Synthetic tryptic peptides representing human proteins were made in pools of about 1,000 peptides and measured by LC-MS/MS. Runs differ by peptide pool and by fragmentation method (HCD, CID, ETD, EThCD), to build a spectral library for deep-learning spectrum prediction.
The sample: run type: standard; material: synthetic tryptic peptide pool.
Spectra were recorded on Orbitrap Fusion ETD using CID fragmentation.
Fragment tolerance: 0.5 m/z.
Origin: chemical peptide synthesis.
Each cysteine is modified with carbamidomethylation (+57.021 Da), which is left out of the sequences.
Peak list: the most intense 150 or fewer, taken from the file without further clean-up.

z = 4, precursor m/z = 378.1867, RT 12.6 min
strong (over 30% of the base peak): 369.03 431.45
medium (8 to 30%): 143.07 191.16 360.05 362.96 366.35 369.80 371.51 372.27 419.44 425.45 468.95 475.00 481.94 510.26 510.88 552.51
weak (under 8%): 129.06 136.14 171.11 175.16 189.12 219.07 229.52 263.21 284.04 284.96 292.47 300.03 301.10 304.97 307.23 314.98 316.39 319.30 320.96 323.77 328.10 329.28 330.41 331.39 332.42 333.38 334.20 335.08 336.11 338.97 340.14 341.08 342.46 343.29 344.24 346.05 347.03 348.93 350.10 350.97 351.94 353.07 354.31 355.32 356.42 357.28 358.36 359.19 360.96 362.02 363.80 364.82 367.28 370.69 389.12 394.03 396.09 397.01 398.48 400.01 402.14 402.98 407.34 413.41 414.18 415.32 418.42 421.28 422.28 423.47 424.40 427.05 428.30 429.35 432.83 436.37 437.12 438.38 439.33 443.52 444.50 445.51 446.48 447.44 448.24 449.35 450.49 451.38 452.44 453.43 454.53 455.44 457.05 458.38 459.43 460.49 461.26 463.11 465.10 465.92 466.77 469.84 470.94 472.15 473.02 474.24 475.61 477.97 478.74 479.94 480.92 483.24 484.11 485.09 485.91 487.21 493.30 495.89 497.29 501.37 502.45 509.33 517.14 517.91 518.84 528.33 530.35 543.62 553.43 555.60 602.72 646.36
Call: SMSTLDKTSTSSHK
Est. probability: 0.98
Lower-ranked matches: n/a
Modified residues: none | Elemental formula: C60H104N18O25S | Precursor error: +2.4 ppm | Share of listed intensity explained: 21% | Bond coverage: 4 of 13 | Precursor neutral mass: 1508.718 Da | Order not shown by the fragments: S1-M2, S3-T4, L5-T10, S12-K14
Interpreted peaks: 191.16 = a2, 371.51 = y3, 431.45 = y12^3, 458.38 = y4, 552.51 = y10^2